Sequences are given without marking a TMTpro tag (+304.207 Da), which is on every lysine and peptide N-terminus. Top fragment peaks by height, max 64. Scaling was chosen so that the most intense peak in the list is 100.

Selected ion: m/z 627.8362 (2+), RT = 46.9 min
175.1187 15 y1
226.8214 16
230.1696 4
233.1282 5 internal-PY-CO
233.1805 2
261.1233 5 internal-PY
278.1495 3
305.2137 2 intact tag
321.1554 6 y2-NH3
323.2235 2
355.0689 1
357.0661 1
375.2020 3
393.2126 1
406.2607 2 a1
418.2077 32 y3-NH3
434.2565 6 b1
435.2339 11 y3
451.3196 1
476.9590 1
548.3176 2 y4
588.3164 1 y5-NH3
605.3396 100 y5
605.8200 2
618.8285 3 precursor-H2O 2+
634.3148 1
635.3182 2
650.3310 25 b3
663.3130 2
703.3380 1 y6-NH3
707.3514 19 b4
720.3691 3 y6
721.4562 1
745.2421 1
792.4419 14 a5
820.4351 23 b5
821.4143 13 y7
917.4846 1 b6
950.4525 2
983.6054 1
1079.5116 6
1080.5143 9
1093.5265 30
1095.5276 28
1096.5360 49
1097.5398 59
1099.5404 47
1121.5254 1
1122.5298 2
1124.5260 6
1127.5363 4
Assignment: ETDGLPYR - very strong, 99%
PTMs: only the fixed ones; Molecular formula: C49[13C]7H88N12[15N]2O18; Monoisotopic mass: 1253.6577 Da; Intensity explained: 50%; Backbone bonds with an ion: 7 of 7; Precursor neutral mass: 1253.658 Da

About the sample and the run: The digestion used trypsin. Instrument | Orbitrap Fusion Lumos.